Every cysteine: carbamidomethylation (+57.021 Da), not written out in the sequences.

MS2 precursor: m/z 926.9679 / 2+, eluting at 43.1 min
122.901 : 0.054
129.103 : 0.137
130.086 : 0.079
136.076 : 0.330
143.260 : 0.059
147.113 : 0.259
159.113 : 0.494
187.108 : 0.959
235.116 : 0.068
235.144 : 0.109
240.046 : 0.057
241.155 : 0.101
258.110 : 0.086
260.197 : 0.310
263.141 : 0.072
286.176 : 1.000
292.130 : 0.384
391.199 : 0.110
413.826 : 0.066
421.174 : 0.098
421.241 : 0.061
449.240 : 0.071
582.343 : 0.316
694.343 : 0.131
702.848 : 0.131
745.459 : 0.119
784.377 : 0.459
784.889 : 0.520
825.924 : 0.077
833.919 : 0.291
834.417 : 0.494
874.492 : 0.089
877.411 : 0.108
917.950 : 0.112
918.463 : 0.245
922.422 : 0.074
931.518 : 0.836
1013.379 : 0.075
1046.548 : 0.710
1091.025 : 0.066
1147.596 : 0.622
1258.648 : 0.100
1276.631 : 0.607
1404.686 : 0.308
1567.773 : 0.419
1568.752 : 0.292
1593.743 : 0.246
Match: SVVYQETN(+0.98)GETRVEIK
Est. probability: 99%
Alternative assignments: none
Chemical formula: C79H129N21O30; Monoisotopic mass: 1851.9214 Da; Precursor mass error: -0.1 ppm; Cleavages seen: 11 of 15; Neutral mass: 1851.921 Da; Residues the ladder does not order: S1-V2, T11-E14
Annotated peaks: {"b3": 286.176, "b2": 187.108, "y8": 931.518, "y9": 1046.548, "y10": 1147.596, "y11": 1276.631, "a2": 159.113, "y14++ isotope": 834.417, "y13++": 784.377, "y13": 1567.773, "int(YQ)": 292.130, "Imm-Y": 136.076, "y2": 260.197, "y12": 1404.686, "y14++": 833.919, "y1": 147.113, "b14": 1593.743, "parent-NH3++": 918.463, "y1-H2O": 129.103, "y12++": 702.848, "y12-NH3++": 694.343, "y6": 745.459, "parent-H2O++": 917.950, "int(VYQ)": 391.199, "int(VY-CO)": 235.144, "y11-H2O": 1258.648, "int(YQE)": 421.174, "y7": 874.492, "int(QE)": 258.110, "y1-NH3": 130.086, "b8": 922.422, "int(VY)": 263.141, "b4": 449.240}

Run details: Species: Homo sapiens. Sample conditions: method: Q Exactive, LC-MS/MS. The proteins were cleaved with trypsin. Dissociation method: HCD.